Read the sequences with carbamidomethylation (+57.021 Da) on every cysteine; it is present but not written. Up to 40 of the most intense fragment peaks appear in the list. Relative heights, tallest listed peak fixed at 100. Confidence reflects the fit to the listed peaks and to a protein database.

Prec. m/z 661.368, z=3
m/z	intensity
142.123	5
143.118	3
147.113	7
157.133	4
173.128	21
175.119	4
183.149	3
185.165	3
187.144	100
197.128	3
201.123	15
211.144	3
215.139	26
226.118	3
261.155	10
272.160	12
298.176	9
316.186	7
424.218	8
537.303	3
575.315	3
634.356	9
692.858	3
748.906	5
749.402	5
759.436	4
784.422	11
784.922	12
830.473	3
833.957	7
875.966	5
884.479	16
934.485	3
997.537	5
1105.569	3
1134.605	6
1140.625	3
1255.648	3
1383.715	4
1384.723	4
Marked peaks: y1 +K = 147.11; y2 +N = 261.16; y3 +Y = 424.22; y4 +L = 537.30; y5 +P = 634.36; y9 = 1140.63; y10 +D = 1255.65; y11 +Q = 1383.72; y12^2 +I = 748.91; y13^2 +A = 784.42; y14^2 +V = 833.96; y15^2 +T = 884.48; b2 +TI = 215.14; b3 +T = 316.19; y15-17^2 = 875.97; b2-18 = 197.13; b3-18 = 298.18; a2 = 187.14; internal-TV-28 = 173.13; internal-PL-28 = 183.15; internal-TV = 201.12; internal-PL = 211.14; internal-TVA = 272.16; y12^2 13C = 749.40; y13^2 13C = 784.92; y11 13C = 1384.72
Best match: TITVAIQDNVRHPLYNK (confidence 0.99)
Mods: none; Theoretical neutral mass: 1981.0745 Da; Protein match: Small ribosomal subunit protein uS17 (rpsQ, C7GCZ6); Protein positions: 22-38; Residues whose order the peaks leave open: T1-I2, N9-H12

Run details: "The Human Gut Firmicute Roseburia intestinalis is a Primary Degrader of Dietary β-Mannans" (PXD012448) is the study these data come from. In terms of species, the sample is from Roseburia intestinalis L1-82. Conditions of this sample: strain: L1-82; genome: PRJNA30005; medium: YCFA with 0.5% acetylated galactoglucomannan; time: mid-exponential phase. Proteins were proteolysed with trypsin. The instrument was Q Exactive, and the fragmentation method was HCD.